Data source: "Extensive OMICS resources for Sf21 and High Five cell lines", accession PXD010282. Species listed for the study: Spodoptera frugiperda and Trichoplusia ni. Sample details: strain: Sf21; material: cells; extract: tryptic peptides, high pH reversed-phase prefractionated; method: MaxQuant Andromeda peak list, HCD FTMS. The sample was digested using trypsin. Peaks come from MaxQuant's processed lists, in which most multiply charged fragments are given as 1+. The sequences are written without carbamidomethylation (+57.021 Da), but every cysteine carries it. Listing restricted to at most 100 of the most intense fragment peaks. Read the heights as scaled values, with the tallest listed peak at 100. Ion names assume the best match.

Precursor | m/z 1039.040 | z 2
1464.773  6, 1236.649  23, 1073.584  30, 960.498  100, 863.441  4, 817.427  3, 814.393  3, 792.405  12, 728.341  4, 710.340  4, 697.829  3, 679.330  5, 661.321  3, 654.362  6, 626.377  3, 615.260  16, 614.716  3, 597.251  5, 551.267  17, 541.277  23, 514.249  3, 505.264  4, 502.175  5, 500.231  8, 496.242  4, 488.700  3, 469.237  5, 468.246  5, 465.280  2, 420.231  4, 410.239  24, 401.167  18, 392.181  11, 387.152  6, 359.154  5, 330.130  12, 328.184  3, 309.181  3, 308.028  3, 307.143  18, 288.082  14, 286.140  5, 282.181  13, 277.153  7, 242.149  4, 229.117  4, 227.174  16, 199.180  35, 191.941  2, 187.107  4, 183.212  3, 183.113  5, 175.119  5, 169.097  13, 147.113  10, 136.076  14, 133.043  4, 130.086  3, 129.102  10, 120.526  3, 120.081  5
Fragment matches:
y1: 147.113
y2: 307.143
y3: 420.231
y4: 551.267
y5: 679.330
y6: 792.405
y7: 863.441
y8: 960.498
y9: 1073.584
y10: 1236.649
y12: 1464.773
b2: 227.174
b5: 514.249
b7: 728.341
y1-H2O: 129.102
y1-NH3: 130.086
b5-H2O: 496.242
b7-H2O: 710.340
a2: 199.180
PA internal: 169.097
DL internal: 229.117
LQ internal: 242.149
LY internal: 277.153
LPA internal: 282.181
LGD internal: 286.140
GDD internal: 288.082
VDL internal: 328.184
DDV internal: 330.130
GDDV internal: 387.152
DLY internal: 392.181
LGDD internal: 401.167
PALQ internal: 410.239
DLYL internal: 505.264
PALQM internal: 541.277
PALQML internal: 654.362
imm. C(cam): 133.043
imm. Y: 136.076
Call: LLGDDVDLYLPALQMLCK - 0.99
PTMs: only the fixed ones
Calculated mass: 2076.0635 Da
Explained intensity: 83%
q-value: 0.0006
Measured neutral mass: 2076.065 Da
Residues the ladder does not order: G3-D5